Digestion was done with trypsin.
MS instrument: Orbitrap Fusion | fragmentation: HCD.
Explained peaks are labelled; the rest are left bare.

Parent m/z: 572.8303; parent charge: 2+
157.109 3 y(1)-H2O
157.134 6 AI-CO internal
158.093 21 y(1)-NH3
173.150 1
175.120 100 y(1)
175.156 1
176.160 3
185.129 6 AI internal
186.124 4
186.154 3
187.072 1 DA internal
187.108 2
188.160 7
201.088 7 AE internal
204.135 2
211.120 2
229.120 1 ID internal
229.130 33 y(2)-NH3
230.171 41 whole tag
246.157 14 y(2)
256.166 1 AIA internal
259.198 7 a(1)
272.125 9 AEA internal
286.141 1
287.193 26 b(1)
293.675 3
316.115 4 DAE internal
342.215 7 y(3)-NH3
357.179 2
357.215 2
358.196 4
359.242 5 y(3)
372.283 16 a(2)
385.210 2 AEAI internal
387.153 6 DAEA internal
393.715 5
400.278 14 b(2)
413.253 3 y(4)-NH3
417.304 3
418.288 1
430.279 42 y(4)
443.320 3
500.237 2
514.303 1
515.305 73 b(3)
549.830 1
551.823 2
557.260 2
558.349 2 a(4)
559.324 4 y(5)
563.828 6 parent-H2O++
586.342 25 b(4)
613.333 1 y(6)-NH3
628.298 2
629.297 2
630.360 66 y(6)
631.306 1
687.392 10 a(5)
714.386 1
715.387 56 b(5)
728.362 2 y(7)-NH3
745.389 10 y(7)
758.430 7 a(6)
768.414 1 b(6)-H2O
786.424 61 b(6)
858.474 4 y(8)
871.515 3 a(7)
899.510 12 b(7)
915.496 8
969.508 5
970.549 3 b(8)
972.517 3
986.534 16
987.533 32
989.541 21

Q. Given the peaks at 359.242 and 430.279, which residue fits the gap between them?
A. The step is 71.037; alanine (A) has residue mass 71.037 and matches it.

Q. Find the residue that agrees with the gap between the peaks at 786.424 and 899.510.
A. Difference 113.086, in line with leucine or isoleucine (L/I) (residue mass 113.084).

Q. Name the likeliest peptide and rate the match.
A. [+229.1629]-GIDAEAIAR, 0.99

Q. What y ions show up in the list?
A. y1, y2, y3, y4, y5, y6, y7 and y8.

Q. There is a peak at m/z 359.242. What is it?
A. You are looking at y(3) at m/z 359.242, which corresponds to the last 3 residues (IAR), charge 1+.